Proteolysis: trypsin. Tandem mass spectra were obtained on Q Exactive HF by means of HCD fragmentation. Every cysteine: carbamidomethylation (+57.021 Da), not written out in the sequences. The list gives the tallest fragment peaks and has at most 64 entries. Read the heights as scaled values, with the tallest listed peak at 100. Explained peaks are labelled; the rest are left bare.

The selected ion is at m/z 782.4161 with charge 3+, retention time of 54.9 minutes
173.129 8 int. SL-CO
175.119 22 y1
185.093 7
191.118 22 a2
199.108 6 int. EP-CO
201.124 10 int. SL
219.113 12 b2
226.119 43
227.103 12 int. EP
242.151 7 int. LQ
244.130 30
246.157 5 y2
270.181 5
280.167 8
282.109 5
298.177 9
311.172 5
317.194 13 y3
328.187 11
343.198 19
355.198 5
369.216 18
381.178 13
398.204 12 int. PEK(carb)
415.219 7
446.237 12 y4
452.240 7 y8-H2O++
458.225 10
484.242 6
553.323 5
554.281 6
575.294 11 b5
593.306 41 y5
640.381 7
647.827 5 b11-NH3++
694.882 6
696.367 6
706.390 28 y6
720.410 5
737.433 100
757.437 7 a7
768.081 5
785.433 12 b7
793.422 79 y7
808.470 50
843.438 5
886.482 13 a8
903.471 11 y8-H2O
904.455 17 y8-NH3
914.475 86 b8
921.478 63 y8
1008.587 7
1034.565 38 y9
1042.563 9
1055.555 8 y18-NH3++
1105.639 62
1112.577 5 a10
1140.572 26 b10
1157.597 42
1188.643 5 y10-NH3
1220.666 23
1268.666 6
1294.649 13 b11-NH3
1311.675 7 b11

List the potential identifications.
AFAERPIEPEK(carb)LQSLFEAAR
Conf.: probable
Other possibilities: nothing close

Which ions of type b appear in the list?
b2, b5, b7, b8, b10 and b11.

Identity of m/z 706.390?
Identity of m/z 706.390: y6 - the last 6 residues (LFEAAR), charge 1+.

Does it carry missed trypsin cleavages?
The peptide contains none.

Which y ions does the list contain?
y1, y2, y3, y4, y5, y6, y7, y8 and y9.